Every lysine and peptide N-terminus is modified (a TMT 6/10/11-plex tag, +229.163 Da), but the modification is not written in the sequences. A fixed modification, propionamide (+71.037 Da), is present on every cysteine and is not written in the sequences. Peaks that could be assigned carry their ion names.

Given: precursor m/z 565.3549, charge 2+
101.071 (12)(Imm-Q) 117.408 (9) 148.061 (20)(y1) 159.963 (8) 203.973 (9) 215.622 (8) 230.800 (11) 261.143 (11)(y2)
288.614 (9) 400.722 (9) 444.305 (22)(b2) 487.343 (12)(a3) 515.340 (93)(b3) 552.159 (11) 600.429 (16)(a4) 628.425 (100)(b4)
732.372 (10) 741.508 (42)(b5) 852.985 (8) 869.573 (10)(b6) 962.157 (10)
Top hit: TLAILQIE (very high, 99%)
Mods: only the fixed ones
Precursor error: -0.4 ppm
Backbone bonds with an ion: 6 of 7

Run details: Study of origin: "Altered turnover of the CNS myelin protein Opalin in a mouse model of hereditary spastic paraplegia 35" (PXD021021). Origin (species): Mus musculus. The study asks how loss of fatty acid 2-hydroxylase (FA2H), the cause of spastic paraplegia 35, changes the protein make-up of central nervous system myelin. Brain myelin from wild-type and FA2H knockout mice aged 6, 13 and 17 months was compared by TMT-labelled quantitative proteomics. Cleaved with trypsin. Analysis was carried out on LTQ Orbitrap Velos. Charge deconvolution was applied to those fragments whose charge was readable.